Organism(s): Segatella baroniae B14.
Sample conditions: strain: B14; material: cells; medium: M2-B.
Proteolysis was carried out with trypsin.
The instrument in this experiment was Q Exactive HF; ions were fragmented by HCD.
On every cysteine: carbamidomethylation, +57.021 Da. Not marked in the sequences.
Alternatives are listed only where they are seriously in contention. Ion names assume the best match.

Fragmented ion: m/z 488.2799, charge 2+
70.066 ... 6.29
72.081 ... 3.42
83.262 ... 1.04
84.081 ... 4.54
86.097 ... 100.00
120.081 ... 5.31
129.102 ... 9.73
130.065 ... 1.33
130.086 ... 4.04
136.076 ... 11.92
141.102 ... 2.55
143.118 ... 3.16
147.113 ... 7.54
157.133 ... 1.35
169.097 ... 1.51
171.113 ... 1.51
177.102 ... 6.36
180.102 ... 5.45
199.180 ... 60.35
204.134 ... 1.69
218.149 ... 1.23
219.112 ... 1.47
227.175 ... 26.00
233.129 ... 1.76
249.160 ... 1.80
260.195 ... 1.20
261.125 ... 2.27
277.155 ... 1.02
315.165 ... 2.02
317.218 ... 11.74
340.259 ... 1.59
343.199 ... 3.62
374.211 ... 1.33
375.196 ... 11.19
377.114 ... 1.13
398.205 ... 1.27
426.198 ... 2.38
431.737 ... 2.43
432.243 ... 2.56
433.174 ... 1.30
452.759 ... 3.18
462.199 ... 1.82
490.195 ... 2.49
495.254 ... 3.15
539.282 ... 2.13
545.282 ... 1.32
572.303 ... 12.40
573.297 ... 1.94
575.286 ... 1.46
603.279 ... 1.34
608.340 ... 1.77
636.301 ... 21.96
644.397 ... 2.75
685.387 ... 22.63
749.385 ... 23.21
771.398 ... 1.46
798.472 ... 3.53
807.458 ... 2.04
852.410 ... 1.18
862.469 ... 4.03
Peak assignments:
84.081,imm(K-NH3)
86.097,imm(L/I)
129.102,y1-H2O
130.086,y1-NH3
143.118,internal-GL-CO
147.113,y1
171.113,internal-GL
199.180,a2
227.175,b2
260.195,y2
261.125,internal-IM(ox)
317.218,y3
340.259,b3
343.199,y7-CH4SO(2+)
374.211,internal-LIM(ox)
375.196,y7(2+)
377.114,internal-M(ox)GDG
431.737,y8(2+)
432.243,y4
433.174,internal-IM(ox)GD
572.303,y6-CH4SO
636.301,y6
685.387,y7-CH4SO
749.385,y7
798.472,y8-CH4SO
862.469,y8
Top hit: LLIM(ox)GDGLK, confident
Mods: oxidation on M4
Formula: C43H78N10O13S
Calculated monoisotopic mass: 974.5471 Da
Error: -1.9 ppm
Cleavages seen: 7 of 8
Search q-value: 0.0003
From protein: Putative tetratricopeptide repeat domain protein (PBR_1916, D8DZ11)
Protein's organism: Segatella baroniae
Residues whose order the peaks leave open: M4-G5